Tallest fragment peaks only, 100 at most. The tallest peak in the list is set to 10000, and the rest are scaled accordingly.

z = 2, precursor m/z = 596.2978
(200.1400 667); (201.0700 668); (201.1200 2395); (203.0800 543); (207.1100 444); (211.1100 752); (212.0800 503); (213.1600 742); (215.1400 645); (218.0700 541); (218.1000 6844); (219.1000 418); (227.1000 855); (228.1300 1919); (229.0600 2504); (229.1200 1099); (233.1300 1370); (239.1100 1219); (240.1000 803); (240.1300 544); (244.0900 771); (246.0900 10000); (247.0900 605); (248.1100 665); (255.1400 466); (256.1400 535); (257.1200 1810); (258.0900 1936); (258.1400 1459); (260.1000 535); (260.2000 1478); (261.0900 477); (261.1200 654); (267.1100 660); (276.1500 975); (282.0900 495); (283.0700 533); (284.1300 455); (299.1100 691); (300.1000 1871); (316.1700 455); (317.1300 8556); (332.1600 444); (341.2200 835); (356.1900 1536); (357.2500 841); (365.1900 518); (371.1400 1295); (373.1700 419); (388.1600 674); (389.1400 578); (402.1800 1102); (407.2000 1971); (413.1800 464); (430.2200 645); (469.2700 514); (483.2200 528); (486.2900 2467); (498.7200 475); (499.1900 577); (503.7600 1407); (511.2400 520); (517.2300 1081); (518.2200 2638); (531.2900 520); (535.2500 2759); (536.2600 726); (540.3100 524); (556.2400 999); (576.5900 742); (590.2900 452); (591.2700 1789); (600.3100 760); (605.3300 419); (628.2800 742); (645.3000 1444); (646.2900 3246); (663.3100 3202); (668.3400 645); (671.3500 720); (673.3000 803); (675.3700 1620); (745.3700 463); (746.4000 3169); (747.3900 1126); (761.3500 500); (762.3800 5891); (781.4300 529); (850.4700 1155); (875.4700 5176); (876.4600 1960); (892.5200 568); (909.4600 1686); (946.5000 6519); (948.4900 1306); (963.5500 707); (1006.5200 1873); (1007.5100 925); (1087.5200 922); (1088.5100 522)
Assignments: 213.1600: int(LV), 218.1000: a2, 229.0600: b2-NH3, 246.0900: b2, 258.1400: y2-H2O, 261.0900: int(ME), 276.1500: y2, 300.1000: b3-NH3, 316.1700: int(MAL), 317.1300: b3, 332.1600: y5^2, 341.2200: int(LVQ), 356.1900: int(VQQ), 407.2000: y3, 413.1800: b4-NH3, 430.2200: b4, 518.2200: y4-NH3, 535.2500: y4, 645.3000: y5-H2O, 646.2900: y5-NH3, 663.3100: y5, 762.3800: y6, 875.4700: y7, 946.5000: y8
Peptide: NMALVQQMEK (99%)
Mods: none
Molecular formula: C49H86N14O16S2
Calculated monoisotopic mass: 1190.5788 Da
Cleavages seen: 7 of 9
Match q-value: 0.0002
Protein match: Apolipoprotein A-IV (Apoa4, P02651)
Position in protein: 315-324
Observed mass: 1190.581 Da
Peptide ends: one end was not made by the enzyme
Residues the ladder does not order: N1-M2, E9-K10

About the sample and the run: The sample comes from Rattus norvegicus. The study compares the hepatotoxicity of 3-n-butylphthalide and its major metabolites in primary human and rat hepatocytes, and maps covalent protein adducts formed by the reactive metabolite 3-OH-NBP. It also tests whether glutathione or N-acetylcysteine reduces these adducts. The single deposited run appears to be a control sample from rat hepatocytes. The proteins were cleaved with trypsin. Instrument: Q Exactive HF-X.